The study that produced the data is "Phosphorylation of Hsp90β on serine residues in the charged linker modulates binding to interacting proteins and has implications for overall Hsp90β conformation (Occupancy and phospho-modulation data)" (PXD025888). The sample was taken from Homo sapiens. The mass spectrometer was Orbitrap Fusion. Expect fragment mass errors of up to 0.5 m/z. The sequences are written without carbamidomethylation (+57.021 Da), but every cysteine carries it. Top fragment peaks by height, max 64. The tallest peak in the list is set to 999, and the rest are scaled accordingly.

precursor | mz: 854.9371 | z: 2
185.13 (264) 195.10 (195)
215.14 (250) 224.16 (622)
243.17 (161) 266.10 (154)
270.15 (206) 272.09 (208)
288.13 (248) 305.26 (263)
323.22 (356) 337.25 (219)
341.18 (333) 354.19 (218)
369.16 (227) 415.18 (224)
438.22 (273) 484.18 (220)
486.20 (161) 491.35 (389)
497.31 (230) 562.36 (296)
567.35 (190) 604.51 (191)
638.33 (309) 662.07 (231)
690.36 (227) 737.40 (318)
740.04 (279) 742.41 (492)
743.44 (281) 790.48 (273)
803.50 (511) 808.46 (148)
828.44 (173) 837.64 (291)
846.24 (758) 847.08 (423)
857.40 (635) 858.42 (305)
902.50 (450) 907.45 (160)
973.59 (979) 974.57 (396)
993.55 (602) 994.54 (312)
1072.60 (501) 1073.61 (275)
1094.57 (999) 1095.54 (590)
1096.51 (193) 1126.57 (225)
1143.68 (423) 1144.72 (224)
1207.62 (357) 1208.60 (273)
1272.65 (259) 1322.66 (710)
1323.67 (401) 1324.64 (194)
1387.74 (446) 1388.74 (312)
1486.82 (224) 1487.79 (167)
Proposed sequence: ETGVDLTK[Label:13C(6)15N(2)]DNMALQR[Label:13C(6)15N(4)]
Match probability: 0.99
Lower-ranked matches: none
Mods: a heavy SILAC label on K8 and a heavy SILAC label on R15 | Elemental formula: C57[13C]12H119N15[15N]6O26S | Monoisotopic mass: 1707.8581 Da | Matched intensity: 42% | Cleavages seen: 11 of 14 | Protein's organism: Homo sapiens | Order not shown by the fragments: N10-M11, A12-Q14
Matched peaks:
  185.13 y1
  497.31 y4
  742.41 y6
  857.40 y7
  993.55 y8
  1094.57 y9
  1207.62 y10
  604.51 y10²⁺
  1322.66 y11
  662.07 y11²⁺
  740.04 y13²⁺
  790.48 y14²⁺
  288.13 b3
  270.15 b3-H2O
  369.16 b4-H2O
  484.18 b5-H2O
  846.24 prec-H2O²⁺
  743.44 y6+i
  858.42 y7+i
  994.54 y8+i
  1095.54 y9+i
  1208.60 y10+i
  1323.67 y11+i